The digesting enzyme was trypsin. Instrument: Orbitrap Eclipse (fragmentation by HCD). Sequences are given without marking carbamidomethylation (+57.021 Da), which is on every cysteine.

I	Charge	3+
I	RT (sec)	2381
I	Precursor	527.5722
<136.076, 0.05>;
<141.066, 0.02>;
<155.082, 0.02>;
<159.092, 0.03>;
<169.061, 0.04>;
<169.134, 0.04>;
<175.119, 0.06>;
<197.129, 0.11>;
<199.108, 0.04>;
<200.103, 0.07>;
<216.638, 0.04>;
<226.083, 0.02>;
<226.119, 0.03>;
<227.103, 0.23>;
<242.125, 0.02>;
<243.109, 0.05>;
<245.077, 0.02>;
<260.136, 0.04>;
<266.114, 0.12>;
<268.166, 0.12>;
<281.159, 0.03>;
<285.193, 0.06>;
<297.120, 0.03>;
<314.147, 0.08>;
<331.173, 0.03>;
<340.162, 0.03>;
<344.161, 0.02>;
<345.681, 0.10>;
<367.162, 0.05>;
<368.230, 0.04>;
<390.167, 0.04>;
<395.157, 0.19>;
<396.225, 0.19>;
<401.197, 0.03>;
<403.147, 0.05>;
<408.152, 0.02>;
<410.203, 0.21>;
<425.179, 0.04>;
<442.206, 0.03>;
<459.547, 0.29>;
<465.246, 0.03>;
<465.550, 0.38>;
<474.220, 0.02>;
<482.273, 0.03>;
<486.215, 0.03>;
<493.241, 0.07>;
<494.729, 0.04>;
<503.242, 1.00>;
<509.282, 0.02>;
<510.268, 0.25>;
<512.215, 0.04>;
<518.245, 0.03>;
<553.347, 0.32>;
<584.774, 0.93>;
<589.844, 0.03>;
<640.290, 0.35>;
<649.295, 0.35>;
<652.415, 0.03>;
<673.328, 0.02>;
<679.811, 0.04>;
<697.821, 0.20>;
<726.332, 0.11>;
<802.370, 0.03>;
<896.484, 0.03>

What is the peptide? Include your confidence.
EGPEYWEEETRR
Confidence: 0.99
Next best: none

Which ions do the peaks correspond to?
  175.119 y1 +R
  216.638 y3(2+) +TR
  281.159 y4(2+) +E
  345.681 y5(2+) +E
  410.203 y6(2+) +E
  503.242 y7(2+) +W
  584.774 y8(2+) +Y
  649.295 y9(2+) +E
  697.821 y10(2+) +P
  465.550 y10(3+)
  726.332 y11(2+) +G
  673.328 y5-17
  802.370 y6-17
  401.197 y6-18(2+)
  494.729 y7-17(2+)
  640.290 y9-18(2+)
  169.061 b2-18
  266.114 b3-18
  395.157 b4-18
  155.082 int GP
  199.108 int PE-28
  227.103 int PE
  390.167 int PEY
  136.076 imm Y
  159.092 imm W
Further peaks fit a co-eluting peptide: ASDEVPLAPR, 2+, precursor 527.78. Ions: b4 403.147, y5 553.347, y6 652.415, y8 896.484